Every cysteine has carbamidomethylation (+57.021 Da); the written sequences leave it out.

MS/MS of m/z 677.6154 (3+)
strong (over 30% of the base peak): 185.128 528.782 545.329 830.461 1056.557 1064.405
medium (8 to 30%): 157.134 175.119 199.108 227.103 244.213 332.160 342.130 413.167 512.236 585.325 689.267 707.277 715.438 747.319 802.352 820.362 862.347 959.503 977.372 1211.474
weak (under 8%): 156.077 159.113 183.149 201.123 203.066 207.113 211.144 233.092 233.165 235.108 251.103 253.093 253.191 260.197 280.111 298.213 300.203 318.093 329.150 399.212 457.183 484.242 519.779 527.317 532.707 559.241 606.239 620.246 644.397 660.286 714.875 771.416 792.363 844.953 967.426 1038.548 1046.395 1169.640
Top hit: HN(+0.98)GFYSLFSDDSTCSHR
Probability: 0.98
Precursor mass error: +0.9 ppm
Share of listed intensity explained: 25%
Bond coverage: 13 of 16
Precursor neutral mass: 2029.824 Da
Identified fragments:
  175.119 y1
  253.093 b2
  318.093 internal SDD
  399.212 y3
  457.183 b4
  532.707 y9^2
  559.241 y4
  606.239 y10^2
  620.246 b5
  660.286 y5
  689.267 b6-H2O
  707.277 b6
  747.319 y6
  792.363 a7
  802.352 b7-H2O
  820.362 b7
  862.347 y7
  967.426 b8
  977.372 y8
  1046.395 y9-H2O
  1064.405 y9
  1211.474 y10

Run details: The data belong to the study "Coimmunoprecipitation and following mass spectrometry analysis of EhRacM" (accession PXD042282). The sample was sourced from Entamoeba histolytica HM-1:IMSS. The sample: strain: HM-1:IMSS; material: trophozoites; genotype: HA-EhRacM overexpression; treatment: DSP crosslinking; medium: BIS medium; extract: anti-HA co-immunoprecipitation eluate. Proteins were subjected to digestion with trypsin. Data were collected on Orbitrap Fusion Lumos.